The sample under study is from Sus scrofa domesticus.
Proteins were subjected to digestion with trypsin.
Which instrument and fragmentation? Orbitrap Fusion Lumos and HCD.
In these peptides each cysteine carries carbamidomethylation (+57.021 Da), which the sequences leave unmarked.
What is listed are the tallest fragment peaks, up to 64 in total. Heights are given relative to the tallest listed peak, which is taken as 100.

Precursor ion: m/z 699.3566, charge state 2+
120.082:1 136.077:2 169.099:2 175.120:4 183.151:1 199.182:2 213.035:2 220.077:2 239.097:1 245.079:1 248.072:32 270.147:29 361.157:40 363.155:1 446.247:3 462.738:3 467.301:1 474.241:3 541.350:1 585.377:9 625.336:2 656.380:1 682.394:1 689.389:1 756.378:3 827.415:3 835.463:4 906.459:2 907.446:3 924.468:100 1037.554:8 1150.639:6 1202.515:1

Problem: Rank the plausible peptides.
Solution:
- SCLIPAMSSYLR	0.99

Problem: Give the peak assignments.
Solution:
- Y immonium, 136.077
- int PA, 169.099
- y(1), 175.120
- a(2), 220.077
- b(2), 248.072
- b(3), 361.157
- a(4), 446.247
- y(8)^2, 462.738
- b(4), 474.241
- y(5), 625.336
- y(6), 756.378
- y(7), 827.415
- y(8)-18, 906.459
- y(8)-17, 907.446
- y(8), 924.468
- y(9), 1037.554
- y(10), 1150.639

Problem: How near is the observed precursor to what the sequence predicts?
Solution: That is an error of +10.3 ppm, since the calculated m/z is 699.3494.

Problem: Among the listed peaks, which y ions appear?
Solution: y1, y5, y6, y7, y8, y9 and y10.